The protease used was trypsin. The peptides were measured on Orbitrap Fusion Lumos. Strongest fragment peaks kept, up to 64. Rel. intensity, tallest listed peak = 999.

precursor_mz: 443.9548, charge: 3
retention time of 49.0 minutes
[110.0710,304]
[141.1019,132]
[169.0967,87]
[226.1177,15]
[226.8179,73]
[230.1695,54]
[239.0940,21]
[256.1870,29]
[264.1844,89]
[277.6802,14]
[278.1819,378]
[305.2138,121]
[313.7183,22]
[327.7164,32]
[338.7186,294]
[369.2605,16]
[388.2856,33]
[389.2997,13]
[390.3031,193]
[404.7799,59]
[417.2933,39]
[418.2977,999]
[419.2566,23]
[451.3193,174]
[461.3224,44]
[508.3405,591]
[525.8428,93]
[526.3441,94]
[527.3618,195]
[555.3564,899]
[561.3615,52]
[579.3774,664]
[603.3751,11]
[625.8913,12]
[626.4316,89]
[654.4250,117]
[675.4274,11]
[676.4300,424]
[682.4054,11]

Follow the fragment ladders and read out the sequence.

The neutral mass calculated from the precursor m/z 443.9548 and charge 3+ is 1328.843 Da.

y ions in order from the C-terminus, measured from water plus a proton (19.018):
y1 451.3193: +432.3015 = K(+304.21)
y2 508.3405: +57.0212 = G
y3 579.3774: +71.0369 = A
y4 676.4300: +97.0526 = P
Mass difference, last y ion to MH+: 653.42 = an open gap

b series | from N-terminus | start H+ (1.007):
b1 418.2977: +417.2904 = L/I with the terminal +304.21
b2 555.3564: +137.0587 = H
b3 654.4250: +99.0686 = V

The matched peptide reads [+304.2071]-IHVPAGK[+304.2071] and has a calculated mass of 1328.843 Da. The masses do not tell L from I, so that choice is not read from the ladders.

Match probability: 0.99
Annotated peaks: 110.0710 immonium H | 141.1019 internal-PA-CO | 169.0967 internal-PA | 226.1177 internal-PAG | 278.1819 b2 2+ | 305.2138 intact tag | 327.7164 b3 2+ | 338.7186 y4 2+ | 390.3031 a1 | 418.2977 b1 | 451.3193 y1 | 508.3405 y2 | 527.3618 a2 | 555.3564 b2 | 579.3774 y3 | 626.4316 a3 | 654.4250 b3 | 676.4300 y4